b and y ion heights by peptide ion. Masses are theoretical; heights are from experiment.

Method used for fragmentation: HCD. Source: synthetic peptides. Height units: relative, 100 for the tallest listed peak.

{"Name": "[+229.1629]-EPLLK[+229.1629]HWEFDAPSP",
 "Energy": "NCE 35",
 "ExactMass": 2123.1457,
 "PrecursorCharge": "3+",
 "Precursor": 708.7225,
 "peaks": [[116.071,55,"y1"],[203.103,19,"y2"],[300.155,30,"y3"],[359.213,33,"b1"],[371.193,4,"y4"],[456.266,2,"b2"],[520.349,38,"b5 2+"],[569.350,7,"b3"],[588.879,75,"b6 2+"],[681.919,15,"b7 2+"],[682.434,14,"b4"],[746.440,26,"b8 2+"],[819.974,7,"b9 2+"],[877.488,100,"b10 2+"],[913.006,36,"b11 2+"],[961.532,2,"b12 2+"],[1005.048,2,"b13 2+"],[1039.692,4,"b5"]]}

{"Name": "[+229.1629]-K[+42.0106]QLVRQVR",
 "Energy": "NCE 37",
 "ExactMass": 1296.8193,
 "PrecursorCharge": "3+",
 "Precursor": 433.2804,
 "peaks": [[175.119,100,"y1"],[264.671,24,"b2 2+"],[274.187,16,"y2"],[321.213,7,"b3 2+"],[400.276,63,"b1"],[402.246,42,"y3"],[448.798,34,"b5 2+"],[449.783,18,"y7 2+"],[512.827,40,"b6 2+"],[528.334,98,"b2"],[562.361,23,"b7 2+"],[641.418,58,"b3"],[740.487,8,"b4"]]}

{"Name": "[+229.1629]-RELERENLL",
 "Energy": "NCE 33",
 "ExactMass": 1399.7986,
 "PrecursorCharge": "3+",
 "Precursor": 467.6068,
 "peaks": [[132.102,100,"y1"],[193.639,35,"b1 2+"],[245.186,24,"y2"],[258.161,47,"b2 2+"],[379.224,35,"b4 2+"],[457.274,18,"b5 2+"],[521.796,29,"b6 2+"],[578.817,59,"b7 2+"],[635.359,24,"b8 2+"],[644.373,41,"y5"],[773.415,12,"y6"],[886.499,24,"y7"],[1015.542,12,"y8"]]}